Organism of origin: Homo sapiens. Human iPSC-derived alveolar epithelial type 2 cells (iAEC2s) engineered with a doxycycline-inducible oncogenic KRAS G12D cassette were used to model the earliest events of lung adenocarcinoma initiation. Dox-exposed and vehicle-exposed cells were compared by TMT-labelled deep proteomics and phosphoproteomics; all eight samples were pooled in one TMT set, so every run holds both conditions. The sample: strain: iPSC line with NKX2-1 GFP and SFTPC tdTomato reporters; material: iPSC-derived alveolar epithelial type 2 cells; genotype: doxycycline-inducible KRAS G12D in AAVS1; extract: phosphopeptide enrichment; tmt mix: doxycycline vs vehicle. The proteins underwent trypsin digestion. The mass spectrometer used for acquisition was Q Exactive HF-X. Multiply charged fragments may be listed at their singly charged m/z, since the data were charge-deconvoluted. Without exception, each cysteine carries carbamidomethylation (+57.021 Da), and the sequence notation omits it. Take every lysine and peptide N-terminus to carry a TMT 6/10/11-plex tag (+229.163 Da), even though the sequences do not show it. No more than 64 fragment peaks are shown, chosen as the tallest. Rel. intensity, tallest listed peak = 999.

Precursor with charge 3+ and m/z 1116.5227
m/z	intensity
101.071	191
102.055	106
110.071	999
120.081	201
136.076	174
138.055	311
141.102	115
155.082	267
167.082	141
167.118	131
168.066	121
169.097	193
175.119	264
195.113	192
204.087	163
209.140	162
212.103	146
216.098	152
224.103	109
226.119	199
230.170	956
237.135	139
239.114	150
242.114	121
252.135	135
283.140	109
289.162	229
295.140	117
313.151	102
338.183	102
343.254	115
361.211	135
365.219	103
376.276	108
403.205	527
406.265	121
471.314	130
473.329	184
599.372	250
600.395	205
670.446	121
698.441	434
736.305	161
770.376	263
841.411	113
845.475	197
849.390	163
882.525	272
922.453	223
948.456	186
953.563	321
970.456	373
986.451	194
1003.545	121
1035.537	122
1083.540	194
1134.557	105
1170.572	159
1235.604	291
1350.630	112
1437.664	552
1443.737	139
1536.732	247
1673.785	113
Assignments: 110.071 [immonium H] | 230.170 [intact tag] | 1437.664 [y13] | 403.205 [y3] | 970.456 [b6] | 1235.604 [y11] | 175.119 [y1] | 770.376 [b4] | 1536.732 [y14] | 289.162 [y2] | 120.081 [immonium F] | 1083.540 [b7] | 101.071 [immonium Q] | 948.456 [y8] | 849.390 [y7] | 736.305 [y6] | 1170.572 [b8] | 361.211 [b1] | 1673.785 [y15] | 841.411 [b5] | 1350.630 [y12] | 102.055 [immonium E] | 1134.557 [y10] | 338.183 [internal THV]
Proposed sequence: MFFDAELSQM[Oxidation]QTHVSDTSVVLSMDNNR (99%)
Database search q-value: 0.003
Protein: Keratin, type II cytoskeletal 5 (KRT5, P13647)
Organism: Homo sapiens
Stretches of unproven order: F2-D4, Q9-T12, S18-V19, S22-D24